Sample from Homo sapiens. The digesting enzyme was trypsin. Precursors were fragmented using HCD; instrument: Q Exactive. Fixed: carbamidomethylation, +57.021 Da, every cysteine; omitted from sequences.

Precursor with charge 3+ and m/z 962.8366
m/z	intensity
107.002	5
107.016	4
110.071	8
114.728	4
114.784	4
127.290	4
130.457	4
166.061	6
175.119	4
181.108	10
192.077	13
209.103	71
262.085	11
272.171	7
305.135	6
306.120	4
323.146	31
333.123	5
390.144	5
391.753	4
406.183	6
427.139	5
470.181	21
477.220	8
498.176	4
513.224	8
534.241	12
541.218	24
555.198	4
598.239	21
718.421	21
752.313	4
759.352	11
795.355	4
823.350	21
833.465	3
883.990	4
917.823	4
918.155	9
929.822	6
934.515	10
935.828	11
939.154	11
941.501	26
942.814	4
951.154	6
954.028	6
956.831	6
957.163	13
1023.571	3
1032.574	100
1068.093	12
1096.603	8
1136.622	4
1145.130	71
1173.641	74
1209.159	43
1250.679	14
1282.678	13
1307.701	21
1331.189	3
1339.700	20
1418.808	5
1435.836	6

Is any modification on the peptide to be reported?
Yes, the peptide bears oxidation on M4.

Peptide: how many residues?
Number of residues: 27.

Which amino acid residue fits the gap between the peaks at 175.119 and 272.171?
The residue mass of proline (P) is 97.053, which matches the gap of 97.052.

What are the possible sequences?
- AHNM(+15.99)AGPGAPVTTTEPVTVQEILQRPR (0.99)

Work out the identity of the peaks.
* 110.071 = imm. H
* 175.119 = y1
* 181.108 = a2
* 209.103 = b2
* 262.085 = int(NM(+15.99))
* 272.171 = y2
* 305.135 = b3-H2O
* 306.120 = b3-NH3
* 323.146 = b3
* 333.123 = int(NM(+15.99)A)
* 390.144 = int(NM(+15.99)AG)
* 391.753 = y6^2
* 406.183 = b4-CH4SO
* 470.181 = b4
* 477.220 = b5-CH4SO
* 513.224 = a5
* 534.241 = b6-CH4SO
* 541.218 = b5
* 598.239 = b6
* 718.421 = y12^2
* 752.313 = b8
* 759.352 = b9-CH4SO
* 795.355 = a9
* 823.350 = b9
* 833.465 = y14^2
* 883.990 = y15^2
* 934.515 = y16^2
* 939.154 = y26^3
* 941.501 = precursor-CH4SO^3
* 956.831 = precursor-H2O^3
* 957.163 = precursor-NH3^3
* 1023.571 = y18-H2O^2
* 1032.574 = y18^2
* 1068.093 = y19^2
* 1096.603 = y20^2
* 1136.622 = y21-NH3^2
* 1145.130 = y21^2
* 1173.641 = y22^2
* 1209.159 = y23^2
* 1250.679 = y24-CH4SO^2
* 1282.678 = y24^2
* 1307.701 = y25-CH4SO^2
* 1331.189 = y25-NH3^2
* 1339.700 = y25^2
* 1418.808 = y12-NH3
* 1435.836 = y12